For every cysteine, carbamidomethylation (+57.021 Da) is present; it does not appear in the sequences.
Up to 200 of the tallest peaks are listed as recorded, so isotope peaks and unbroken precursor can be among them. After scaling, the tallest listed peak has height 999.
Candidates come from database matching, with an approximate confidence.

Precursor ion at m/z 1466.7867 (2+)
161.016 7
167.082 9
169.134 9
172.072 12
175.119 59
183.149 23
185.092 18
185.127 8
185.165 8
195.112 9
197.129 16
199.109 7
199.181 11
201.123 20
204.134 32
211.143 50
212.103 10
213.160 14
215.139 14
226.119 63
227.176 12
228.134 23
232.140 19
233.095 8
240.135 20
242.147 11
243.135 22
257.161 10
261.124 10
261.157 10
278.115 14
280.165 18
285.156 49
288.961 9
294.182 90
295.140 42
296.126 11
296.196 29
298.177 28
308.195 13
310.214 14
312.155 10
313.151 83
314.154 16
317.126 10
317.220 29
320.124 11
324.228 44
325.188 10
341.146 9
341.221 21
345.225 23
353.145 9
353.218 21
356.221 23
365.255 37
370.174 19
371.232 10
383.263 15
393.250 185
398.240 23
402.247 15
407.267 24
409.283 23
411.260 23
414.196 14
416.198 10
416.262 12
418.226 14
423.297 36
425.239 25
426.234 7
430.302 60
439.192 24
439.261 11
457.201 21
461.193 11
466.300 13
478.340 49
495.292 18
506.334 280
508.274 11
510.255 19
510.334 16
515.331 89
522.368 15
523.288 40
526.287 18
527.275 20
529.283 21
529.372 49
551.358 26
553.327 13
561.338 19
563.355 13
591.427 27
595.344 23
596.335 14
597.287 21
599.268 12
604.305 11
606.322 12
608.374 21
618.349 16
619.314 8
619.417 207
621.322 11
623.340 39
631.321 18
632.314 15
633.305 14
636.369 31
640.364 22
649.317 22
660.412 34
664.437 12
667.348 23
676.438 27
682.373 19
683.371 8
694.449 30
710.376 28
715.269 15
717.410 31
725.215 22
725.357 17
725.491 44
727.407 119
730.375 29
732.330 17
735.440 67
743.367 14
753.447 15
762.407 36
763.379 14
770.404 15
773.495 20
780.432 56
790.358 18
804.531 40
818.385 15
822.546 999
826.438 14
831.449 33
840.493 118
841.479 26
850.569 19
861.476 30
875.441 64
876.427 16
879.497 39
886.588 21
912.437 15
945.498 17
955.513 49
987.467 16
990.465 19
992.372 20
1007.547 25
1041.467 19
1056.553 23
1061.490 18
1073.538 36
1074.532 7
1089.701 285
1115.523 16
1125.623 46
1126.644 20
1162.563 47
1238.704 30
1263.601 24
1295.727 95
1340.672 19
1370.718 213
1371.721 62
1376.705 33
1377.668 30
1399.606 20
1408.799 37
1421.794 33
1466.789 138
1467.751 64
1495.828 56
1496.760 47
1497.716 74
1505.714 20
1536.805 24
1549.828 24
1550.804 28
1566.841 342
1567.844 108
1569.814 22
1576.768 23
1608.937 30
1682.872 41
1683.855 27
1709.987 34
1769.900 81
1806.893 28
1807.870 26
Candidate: GSPQSPILVQLNYNGCDPGIPPVVLIGK
Estimated confidence: 90%
Modifications: only the fixed ones; Molecular formula: C132H214N34O39S; Calculated mass: 2931.5528 Da; Precursor mass error: +2.1 ppm; Matched intensity: 43%; Backbone bonds with an ion: 14 of 27; Source protein: Cytosol aminopeptidase (g.23115, A0A1B6EK62)
Assigned peaks: 204.134 y2 | 317.220 y3 | 430.302 y4 | 529.372 y5 | 725.491 y7 | 822.546 y8 | 1089.701 y11 | 1421.794 y14 | 1238.704 y23++ | 370.174 b4 | 457.201 b5 | 667.348 b7 | 780.432 b8 | 879.497 b9 | 1007.547 b10 | 353.145 b4-NH3 | 439.192 b5-H2O | 762.407 b8-H2O | 861.476 b9-H2O | 1550.804 b15-H2O | 1466.789 prec++ | 280.165 int. SPI-H2O | 294.182 int. PPV | 295.140 int. SPQ-H2O | 296.196 int. PVV | 298.177 int. SPI | 308.195 int. IPP | 313.151 int. SPQ | 324.228 int. PIL | 341.221 int. LVQ | 383.263 int. VLIG | 393.250 int. PPVV | 407.267 int. IPPV | 409.283 int. PVVL | 411.260 int. SPIL | 423.297 int. PILV | 426.234 int. QSPI | 506.334 int. PPVVL | 522.368 int. PVVLI | 523.288 int. PQSPI | 551.358 int. PILVQ | 561.338 int. PGIPPV | 619.417 int. PPVVLI | 636.369 int. PQSPIL | 664.437 int. PILVQL | 314.154 int. SPQ M+1

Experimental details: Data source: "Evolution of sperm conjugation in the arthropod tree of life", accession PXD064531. Sample details: organism: Cuerna striata; material: spermatostyles (pooled from several males); extract: SDS-PAGE gel slice, in-gel tryptic digest; fraction: gel slice 2. The peptides result from digestion with trypsin. Instrument for these spectra: Orbitrap Fusion Lumos.